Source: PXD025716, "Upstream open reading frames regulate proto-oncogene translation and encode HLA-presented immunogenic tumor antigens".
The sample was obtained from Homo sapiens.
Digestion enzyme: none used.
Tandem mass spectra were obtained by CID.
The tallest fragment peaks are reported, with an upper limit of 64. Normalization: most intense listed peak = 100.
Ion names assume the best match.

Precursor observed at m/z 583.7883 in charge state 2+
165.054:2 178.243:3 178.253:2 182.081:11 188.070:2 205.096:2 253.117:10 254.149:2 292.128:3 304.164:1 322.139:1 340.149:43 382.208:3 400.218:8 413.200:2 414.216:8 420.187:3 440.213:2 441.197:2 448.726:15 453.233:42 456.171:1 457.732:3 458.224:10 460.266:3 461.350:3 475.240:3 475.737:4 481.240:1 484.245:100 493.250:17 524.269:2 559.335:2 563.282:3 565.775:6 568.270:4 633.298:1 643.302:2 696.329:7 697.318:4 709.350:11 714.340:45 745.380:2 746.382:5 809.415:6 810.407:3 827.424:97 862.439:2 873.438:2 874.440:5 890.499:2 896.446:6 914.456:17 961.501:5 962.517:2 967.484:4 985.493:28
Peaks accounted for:
182.08	y1
253.12	y2
322.14	y3-H2O
340.15	y3
440.21	b4-H2O
441.20	b4-NH3
453.23	y4
458.22	b4
524.27	y5
563.28	y6-H2O
568.27	b5-H2O
643.30	b6
696.33	b7-H2O
697.32	b7-NH3
709.35	y7
714.34	b7
809.42	b8-H2O
827.42	b8
896.45	b9-H2O
914.46	b9
967.48	b10-H2O
985.49	b10
First choice: QTDIQGALSAY (secure, 99%)
Elemental formula: C50H79N13O19; Theoretical neutral mass: 1165.5615 Da; Precursor mass error: +0.5 ppm; Matched intensity: 61%; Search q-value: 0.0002; Source protein: RNA polymerase-associated protein CTR9 homolog (CTR9, Q6PD62); Organism: Homo sapiens; Order taken from the database: Q1-I4, Q5-G6